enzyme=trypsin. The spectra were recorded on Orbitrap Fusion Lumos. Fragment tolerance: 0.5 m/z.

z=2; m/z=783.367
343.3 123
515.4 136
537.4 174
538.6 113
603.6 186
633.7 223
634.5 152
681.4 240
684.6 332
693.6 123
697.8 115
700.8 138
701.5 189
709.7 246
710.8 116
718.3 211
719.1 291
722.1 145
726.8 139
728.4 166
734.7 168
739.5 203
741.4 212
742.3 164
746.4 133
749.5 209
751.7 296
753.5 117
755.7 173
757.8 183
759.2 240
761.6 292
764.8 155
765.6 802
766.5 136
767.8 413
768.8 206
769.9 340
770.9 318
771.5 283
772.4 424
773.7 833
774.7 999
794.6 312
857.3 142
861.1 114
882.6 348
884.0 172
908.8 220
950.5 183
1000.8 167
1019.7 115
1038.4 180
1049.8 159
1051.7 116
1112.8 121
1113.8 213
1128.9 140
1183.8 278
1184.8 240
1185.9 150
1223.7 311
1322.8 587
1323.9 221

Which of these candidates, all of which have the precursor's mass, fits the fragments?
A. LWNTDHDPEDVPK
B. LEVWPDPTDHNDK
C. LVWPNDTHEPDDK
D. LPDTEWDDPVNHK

A, LWNTDHDPEDVPK. Compare the matched b and y ions: 11 for A, 4 for B, 3 for C and 5 for D.

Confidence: 99%
Matched peaks:
m/z 774.7: prec-H2O++
m/z 1322.8: b11
m/z 882.6: b7
m/z 684.6: y6
m/z 1223.7: b10
m/z 1323.9: b11 isotope
m/z 749.5: b6-H2O
m/z 739.5: a6
m/z 515.4: b4
m/z 343.3: y3
m/z 1051.7: y9